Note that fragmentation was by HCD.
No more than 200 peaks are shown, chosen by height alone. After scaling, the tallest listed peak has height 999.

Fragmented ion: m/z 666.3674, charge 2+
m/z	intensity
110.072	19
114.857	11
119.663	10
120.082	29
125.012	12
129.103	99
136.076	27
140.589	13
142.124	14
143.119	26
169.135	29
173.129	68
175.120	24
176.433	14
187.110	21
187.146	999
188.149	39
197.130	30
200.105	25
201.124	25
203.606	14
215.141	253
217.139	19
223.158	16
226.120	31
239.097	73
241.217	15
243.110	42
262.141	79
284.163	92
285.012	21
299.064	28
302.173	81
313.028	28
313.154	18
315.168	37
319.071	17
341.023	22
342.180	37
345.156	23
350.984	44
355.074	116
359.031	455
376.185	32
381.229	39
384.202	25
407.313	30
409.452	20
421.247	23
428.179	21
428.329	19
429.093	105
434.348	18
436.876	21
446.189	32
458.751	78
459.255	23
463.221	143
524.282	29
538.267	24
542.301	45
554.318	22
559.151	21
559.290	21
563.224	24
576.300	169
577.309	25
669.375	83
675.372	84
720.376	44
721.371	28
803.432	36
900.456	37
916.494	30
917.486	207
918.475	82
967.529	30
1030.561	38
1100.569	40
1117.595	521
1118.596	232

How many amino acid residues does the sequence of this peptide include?
Number of residues: 12.

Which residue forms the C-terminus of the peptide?
Aspartate, written D.

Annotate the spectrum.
{"262.14": "y2", "376.19": "y3", "463.22": "y4", "576.30": "y5", "675.37": "y6", "803.43": "y7", "917.49": "y8", "1030.56": "y9", "1117.60": "y10", "215.14": "b2", "302.17": "b3", "446.19": "y4-NH3", "900.46": "y8-NH3", "1100.57": "y10-NH3", "197.13": "b2-H2O", "284.16": "b3-H2O", "187.15": "a2", "173.13": "internal IS-CO", "201.12": "internal IS", "243.11": "internal NQ", "315.17": "internal SIN", "342.18": "internal NQV", "188.15": "a2 M+1", "577.31": "y5 M+1", "1118.60": "y10 M+1"}

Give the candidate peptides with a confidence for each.
1. TISINQVLSNKD 99%

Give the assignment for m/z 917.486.
m/z: 917.486 | Ion: y8 | Description: the last 8 residues (NQVLSNKD), charge 1+